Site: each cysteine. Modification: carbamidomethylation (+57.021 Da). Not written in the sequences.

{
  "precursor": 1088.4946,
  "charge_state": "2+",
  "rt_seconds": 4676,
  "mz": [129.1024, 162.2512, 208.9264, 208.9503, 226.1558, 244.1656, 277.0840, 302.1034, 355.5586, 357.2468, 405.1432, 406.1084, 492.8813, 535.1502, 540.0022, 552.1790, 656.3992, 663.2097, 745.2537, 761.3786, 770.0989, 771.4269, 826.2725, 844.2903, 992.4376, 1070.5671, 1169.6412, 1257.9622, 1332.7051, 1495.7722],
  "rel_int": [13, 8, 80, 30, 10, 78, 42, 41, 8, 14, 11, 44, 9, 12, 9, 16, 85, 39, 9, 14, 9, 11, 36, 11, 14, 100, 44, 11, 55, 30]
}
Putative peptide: EM[Oxidation]M[Oxidation]EQYYVGEIDPTTIPK
Conf.: very high
Formula: C95H146N20O34S2 | Bonds covered: 9 of 17 | Precursor neutral mass: 2174.975 Da | Residues whose order the peaks leave open: E1-M2, M3-Q5, G9-I11, P13-T15, P17-K18
Ion assignments:
129.1024 y1-18
226.1558 y2-18
244.1656 y2
277.0840 b2
357.2468 y3
405.1432 internal-M[Oxidation]EQ
406.1084 b3-18
535.1502 b4-18
552.1790 internal-M[Oxidation]M[Oxidation]EQ
656.3992 y6
663.2097 b5-18
771.4269 y7
826.2725 b6-18
844.2903 b6
1070.5671 y10
1169.6412 y11
1332.7051 y12
1495.7722 y13

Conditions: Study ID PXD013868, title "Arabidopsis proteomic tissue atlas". The sample analysed here came from Arabidopsis thaliana. Recorded for this sample: strain: Columbia-0; genotype: wild type. The sample was digested using trypsin. Fragmentation: HCD; instrument: Q Exactive HF.